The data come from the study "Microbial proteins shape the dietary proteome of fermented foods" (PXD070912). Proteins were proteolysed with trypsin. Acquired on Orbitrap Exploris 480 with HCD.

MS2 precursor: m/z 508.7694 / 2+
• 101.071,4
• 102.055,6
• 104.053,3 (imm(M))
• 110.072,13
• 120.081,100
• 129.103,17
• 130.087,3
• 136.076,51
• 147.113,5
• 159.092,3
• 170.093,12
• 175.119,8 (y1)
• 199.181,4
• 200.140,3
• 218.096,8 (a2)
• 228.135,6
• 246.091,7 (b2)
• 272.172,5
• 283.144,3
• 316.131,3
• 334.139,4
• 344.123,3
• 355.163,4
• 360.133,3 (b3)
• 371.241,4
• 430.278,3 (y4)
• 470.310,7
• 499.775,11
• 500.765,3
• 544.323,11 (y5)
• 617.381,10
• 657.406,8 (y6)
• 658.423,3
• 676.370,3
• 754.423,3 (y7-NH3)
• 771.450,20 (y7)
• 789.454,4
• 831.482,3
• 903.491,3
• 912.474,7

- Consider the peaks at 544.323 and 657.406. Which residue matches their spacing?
  The gap equals 113.083 and corresponds to leucine or isoleucine (L/I), which has a residue mass of 113.084.

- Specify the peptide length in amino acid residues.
  Length: 9 residues.

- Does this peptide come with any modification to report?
  Modifications to report: none.

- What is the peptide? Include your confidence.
    NMNINALAR: 0.99

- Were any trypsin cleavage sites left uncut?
  No, none.

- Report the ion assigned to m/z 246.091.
  m/z 246.091: b2, the first 2 residues (NM), charge 1+.

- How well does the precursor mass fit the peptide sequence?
  The deviation from the calculated m/z of 508.7689 is +0.9 ppm.

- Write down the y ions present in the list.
  y1, y4, y5, y6 and y7.